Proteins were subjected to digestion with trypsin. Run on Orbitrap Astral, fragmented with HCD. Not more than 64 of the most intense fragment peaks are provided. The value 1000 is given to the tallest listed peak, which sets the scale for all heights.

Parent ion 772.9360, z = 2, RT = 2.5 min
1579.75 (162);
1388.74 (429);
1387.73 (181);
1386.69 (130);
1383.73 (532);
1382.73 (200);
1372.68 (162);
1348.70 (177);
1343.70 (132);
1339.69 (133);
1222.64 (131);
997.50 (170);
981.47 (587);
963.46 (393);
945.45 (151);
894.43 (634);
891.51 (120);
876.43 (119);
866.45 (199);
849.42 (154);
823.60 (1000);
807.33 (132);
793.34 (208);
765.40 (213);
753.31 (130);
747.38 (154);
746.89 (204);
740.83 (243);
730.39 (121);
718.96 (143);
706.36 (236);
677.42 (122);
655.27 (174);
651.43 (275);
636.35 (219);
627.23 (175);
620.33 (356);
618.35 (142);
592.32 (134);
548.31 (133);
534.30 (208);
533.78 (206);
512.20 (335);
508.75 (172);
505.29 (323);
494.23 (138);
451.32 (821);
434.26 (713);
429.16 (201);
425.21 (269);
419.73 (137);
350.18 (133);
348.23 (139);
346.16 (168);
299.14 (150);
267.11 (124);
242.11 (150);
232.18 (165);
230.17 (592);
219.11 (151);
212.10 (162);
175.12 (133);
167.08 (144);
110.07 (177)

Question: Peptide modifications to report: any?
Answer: Yes, the peptide bears a TMTpro tag on the N-terminus and a TMTpro tag on K8.

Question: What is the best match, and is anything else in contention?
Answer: [TMTpro]-ETTEESIK[TMTpro] (0.98)

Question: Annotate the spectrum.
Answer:
434.26: b1
451.32: y1
636.35: b3
651.43: y3
747.38: b4-H2O
765.40: b4
876.43: b5-H2O
891.51: y5-H2O
894.43: b5
963.46: b6-H2O
981.47: b6

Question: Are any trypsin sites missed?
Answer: No.

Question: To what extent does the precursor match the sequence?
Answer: Error -1.0 ppm vs. calculated m/z 772.9368.

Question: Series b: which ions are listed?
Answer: b1, b3, b4, b5 and b6.

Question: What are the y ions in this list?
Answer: y1 and y3.